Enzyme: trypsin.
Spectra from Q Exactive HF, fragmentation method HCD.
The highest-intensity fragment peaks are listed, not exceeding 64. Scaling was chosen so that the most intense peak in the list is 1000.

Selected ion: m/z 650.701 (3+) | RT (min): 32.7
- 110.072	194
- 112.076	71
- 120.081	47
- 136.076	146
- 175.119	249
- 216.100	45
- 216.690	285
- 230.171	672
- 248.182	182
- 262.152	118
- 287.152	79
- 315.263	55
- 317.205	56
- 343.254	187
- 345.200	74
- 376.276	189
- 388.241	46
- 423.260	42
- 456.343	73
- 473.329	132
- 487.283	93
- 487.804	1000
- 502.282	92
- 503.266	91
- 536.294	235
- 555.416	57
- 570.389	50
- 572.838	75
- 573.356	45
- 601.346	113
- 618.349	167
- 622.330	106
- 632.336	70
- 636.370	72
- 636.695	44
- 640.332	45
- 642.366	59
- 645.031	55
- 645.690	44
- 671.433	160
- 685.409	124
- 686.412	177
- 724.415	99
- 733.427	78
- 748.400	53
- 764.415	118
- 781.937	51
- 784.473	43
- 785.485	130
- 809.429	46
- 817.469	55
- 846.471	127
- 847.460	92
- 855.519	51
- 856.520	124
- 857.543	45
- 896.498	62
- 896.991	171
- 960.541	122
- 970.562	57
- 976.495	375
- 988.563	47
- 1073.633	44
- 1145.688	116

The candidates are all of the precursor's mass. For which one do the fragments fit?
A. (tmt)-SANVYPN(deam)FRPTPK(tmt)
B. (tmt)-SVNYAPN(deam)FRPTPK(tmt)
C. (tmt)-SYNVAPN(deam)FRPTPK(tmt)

Option A. Matched fragment ions of the b and y series: 12 for A, 8 for B and 8 for C.

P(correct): 99%
Identified fragments: 120.081 (Imm-F); 136.076 (Imm-Y); 230.171 (cleaved tag); 317.205 (b1); 376.276 (y1); 388.241 (b2); 473.329 (y2); 487.804 (y6++); 502.282 (b3); 573.356 (a4); 601.346 (b4); 640.332 (b9++); 645.031 (p-NH3+++); 671.433 (y4); 764.415 (b5); 781.937 (y11++); 976.495 (b7)